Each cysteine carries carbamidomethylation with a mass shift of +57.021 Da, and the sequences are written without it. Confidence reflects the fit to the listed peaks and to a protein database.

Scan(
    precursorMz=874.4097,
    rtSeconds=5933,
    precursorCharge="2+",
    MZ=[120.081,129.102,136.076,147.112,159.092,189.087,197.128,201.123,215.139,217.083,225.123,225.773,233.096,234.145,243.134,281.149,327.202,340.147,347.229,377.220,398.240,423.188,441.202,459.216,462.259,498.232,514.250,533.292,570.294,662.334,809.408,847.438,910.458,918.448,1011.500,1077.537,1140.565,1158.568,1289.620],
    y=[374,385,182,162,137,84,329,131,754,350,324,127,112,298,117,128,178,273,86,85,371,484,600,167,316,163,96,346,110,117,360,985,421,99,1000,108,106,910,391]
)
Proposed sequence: ELDTMFTTFEADLSK (confidence 99%)
Modifications: none; Chemical formula: C77H118N16O28S; Calculated monoisotopic mass: 1746.8022 Da; Cleavages seen: 12 of 14; Taxon: Solanum lycopersicum; Observed mass: 1746.805 Da; Residues the ladder does not order: E1-L2, D3-T4
Ion assignments:
- y1, 147.112
- y2, 234.145
- y3, 347.229
- y4, 462.259
- y5, 533.292
- y6, 662.334
- y7, 809.408
- y8, 910.458
- y9, 1011.500
- y10, 1158.568
- y11, 1289.620
- b2, 243.134
- b4, 459.216
- y1-H2O, 129.102
- y10-H2O, 1140.565
- b2-H2O, 225.123
- b3-H2O, 340.147
- b4-H2O, 441.202
- a2, 215.139
- DT-CO internal, 189.087
- LS internal, 201.123
- DT internal, 217.083
- TM internal, 233.096
- immonium F, 120.081

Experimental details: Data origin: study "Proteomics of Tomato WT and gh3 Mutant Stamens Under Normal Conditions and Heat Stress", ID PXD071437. Organism of origin: Solanum lycopersicum. Conditions of this sample: strain: Micro-Tom; material: stamens from 10 mm floral buds. Proteins were proteolysed with trypsin. Instrument used: Q Exactive.